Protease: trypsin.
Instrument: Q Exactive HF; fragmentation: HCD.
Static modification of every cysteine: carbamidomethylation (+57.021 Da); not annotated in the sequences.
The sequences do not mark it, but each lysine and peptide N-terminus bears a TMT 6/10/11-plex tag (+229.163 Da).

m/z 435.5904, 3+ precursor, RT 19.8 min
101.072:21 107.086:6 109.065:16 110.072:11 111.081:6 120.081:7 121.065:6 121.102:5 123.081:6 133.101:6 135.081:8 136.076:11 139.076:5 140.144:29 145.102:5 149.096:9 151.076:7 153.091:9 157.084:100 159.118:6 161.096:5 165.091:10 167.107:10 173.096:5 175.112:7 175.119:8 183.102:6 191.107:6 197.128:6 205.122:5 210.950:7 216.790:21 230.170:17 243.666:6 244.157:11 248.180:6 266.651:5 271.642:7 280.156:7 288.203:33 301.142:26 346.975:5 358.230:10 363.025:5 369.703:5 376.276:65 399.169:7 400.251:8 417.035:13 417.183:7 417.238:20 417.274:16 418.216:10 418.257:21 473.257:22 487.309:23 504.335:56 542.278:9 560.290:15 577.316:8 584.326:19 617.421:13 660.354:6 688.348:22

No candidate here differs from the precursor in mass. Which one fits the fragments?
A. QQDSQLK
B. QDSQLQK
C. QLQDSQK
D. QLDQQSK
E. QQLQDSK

B: QDSQLQK. Matched b and y ion counts: 4 for A, 7 for B, 3 for C, 2 for D and 2 for E.

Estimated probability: 0.99
Interpreted peaks:
y1 376.276
y2 504.335
y2-NH3 487.309
b2 473.257
b4 688.348
imm Q 101.072
cleaved tag 230.170
b3 560.290
y3 617.421
y2-NH3^2+ 244.157
b1 358.230
b3-H2O 542.278
a4 660.354